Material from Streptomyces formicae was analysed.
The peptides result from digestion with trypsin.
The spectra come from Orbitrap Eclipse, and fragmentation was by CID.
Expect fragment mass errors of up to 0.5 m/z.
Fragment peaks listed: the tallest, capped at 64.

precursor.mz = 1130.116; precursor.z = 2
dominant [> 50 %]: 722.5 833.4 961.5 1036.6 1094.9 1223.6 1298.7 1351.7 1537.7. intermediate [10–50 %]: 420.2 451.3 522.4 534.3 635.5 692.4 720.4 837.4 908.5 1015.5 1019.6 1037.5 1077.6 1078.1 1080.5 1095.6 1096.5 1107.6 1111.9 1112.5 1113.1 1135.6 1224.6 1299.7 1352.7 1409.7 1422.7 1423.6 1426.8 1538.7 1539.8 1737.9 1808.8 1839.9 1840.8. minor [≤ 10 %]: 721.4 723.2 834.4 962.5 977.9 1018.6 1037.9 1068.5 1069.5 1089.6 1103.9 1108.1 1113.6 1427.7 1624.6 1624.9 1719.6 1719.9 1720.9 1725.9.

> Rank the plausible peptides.
#1 (+304.21)-DNWLQYVQADSLAK(+304.21) | almost certain, 99%

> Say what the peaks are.
420.2  b1
451.3  y1
522.4  y2
534.3  b2
635.5  y3
692.4  a3
720.4  b3
721.4  b3 13C
722.5  y4
833.4  b4
834.4  b4 13C
837.4  y5
908.5  y6
961.5  b5
962.5  b5 13C
1018.6  y7-H2O
1019.6  y7-NH3
1036.6  y7
1037.5  y7 13C
1096.5  a6
1107.6  b6-NH3
1135.6  y8
1223.6  b7
1224.6  b7 13C
1298.7  y9
1299.7  y9 13C
1351.7  b8
1352.7  b8 13C
1409.7  y10-NH3
1422.7  b9
1423.6  b9 13C
1426.8  y10
1427.7  y10 13C
1537.7  b10
1538.7  b10 13C
1539.8  y11
1624.9  b11
1719.9  b12-H2O
1725.9  y12
1737.9  b12
1808.8  b13
1839.9  y13
1840.8  y13 13C

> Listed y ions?
y1, y2, y3, y4, y5, y6, y7, y8, y9, y10, y11, y12 and y13.

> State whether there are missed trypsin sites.
The peptide contains none.

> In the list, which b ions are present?
b1, b2, b3, b4, b5, b7, b8, b9, b10, b11, b12 and b13.